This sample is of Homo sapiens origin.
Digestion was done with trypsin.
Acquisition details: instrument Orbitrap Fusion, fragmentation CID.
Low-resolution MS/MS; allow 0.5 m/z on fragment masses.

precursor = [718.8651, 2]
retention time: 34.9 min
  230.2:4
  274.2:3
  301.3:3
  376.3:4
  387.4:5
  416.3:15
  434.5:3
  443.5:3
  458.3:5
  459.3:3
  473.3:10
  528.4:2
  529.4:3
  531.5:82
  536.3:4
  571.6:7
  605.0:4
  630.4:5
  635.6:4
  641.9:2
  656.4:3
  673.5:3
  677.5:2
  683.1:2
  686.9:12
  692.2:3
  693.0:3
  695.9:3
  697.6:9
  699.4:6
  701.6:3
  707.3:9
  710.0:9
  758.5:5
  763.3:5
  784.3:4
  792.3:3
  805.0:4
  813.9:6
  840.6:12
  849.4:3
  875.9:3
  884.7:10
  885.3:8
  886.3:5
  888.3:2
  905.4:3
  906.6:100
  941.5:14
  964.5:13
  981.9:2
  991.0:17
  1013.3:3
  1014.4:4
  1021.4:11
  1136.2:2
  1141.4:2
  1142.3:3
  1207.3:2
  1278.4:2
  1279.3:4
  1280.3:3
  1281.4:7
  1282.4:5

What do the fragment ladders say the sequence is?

Precursor (2+) at m/z 718.8651: neutral mass 1435.716 Da.

Stepping through the y ions from the C-terminus, beginning from water plus a proton (19.018):
y1 376.3: +357.3 = K(+229.16)
y2 536.3: +160.0 = C(+57.02)
y? 906.6: +370.3 = a gap that this step does not resolve
y? 1021.4: +114.8 = D
Last y -> MH+ (whole peptide): 415.3 = a mass that would fit W, or A + D, or E + G, or S + V, after taking off the terminal +229.16

The b series goes from the N-terminus, and its starting value is a proton (1.007):
b1 301.3: +300.3 = A with the terminal +229.16
b2 416.3: +115.0 = D
b3 531.5: +115.2 = D

Combined: (tmt)-ADD[370.3]C(cam)K(tmt). These steps give only the mass of each gap.

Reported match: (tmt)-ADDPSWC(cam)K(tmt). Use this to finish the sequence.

- PSW: calculated 370.164, observed 370.3
Whole peptide: calculated 1435.717 Da, measured 1435.716.

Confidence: very likely, 95%
Assignments:
| m/z | ion |
|---|---|
| 301.3 | b1 |
| 376.3 | y1 |
| 416.3 | b2 |
| 531.5 | b3 |
| 536.3 | y2 |
| 697.6 | b5-H2O |
| 710.0 | precursor-H2O++ |
| 906.6 | y5 |
| 1021.4 | y6 |